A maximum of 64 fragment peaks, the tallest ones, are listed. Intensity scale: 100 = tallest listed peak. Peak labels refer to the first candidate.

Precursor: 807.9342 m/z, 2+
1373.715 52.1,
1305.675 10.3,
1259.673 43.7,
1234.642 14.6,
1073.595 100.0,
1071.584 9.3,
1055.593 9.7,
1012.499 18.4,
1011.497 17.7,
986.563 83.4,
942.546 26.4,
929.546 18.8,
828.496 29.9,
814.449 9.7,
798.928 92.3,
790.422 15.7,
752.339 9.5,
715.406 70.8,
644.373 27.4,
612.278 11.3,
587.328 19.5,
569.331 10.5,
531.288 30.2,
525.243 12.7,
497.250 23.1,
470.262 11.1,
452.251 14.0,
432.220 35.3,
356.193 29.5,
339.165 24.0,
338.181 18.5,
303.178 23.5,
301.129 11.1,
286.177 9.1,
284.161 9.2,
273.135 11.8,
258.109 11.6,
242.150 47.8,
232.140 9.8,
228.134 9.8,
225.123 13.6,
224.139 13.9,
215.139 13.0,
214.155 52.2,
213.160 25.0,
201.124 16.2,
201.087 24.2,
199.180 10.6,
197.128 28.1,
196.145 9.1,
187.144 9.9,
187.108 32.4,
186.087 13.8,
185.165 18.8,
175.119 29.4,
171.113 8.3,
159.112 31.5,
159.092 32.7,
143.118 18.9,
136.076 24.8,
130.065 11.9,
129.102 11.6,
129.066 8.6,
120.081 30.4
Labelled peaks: 129.066 [int AG]; 159.092 [Imm-W]; 175.119 [y1]; 185.165 [int LV-CO]; 187.144 [int TI-CO]; 197.128 [int TI-H2O]; 201.087 [int EA]; 213.160 [int LV]; 214.155 [a2]; 215.139 [int TI]; 224.139 [b2-H2O]; 225.123 [b2-NH3]; 228.134 [int LN]; 232.140 [y2]; 242.150 [b2]; 258.109 [int EAG]; 273.135 [int NW-CO]; 286.177 [int TIA]; 301.129 [int NW]; 303.178 [y3]; 338.181 [b3-H2O]; 339.165 [b3-NH3]; 356.193 [b3]; 432.220 [y4]; 525.243 [b4-NH3]; 531.288 [y5]; 612.278 [b5-NH3]; 644.373 [y6]; 715.406 [y7]; 798.928 [precursor-H2O 2+]; 828.496 [y8]; 929.546 [y9]; 986.563 [y10]; 1055.593 [y11-H2O]; 1073.595 [y11]; 1259.673 [y12]; 1373.715 [y13]
Sequences that fit:
- QLNWSGTIALVEAGR: 99%
Elemental formula: C71H115N21O22
Theoretical neutral mass: 1613.8526 Da
Precursor mass error: +0.8 ppm
Cleavages seen: 13 of 14
Precursor neutral mass: 1613.854 Da

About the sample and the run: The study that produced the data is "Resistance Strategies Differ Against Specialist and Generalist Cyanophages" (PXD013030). Digested with trypsin. Mass spectrometer Q Exactive, fragmentation HCD.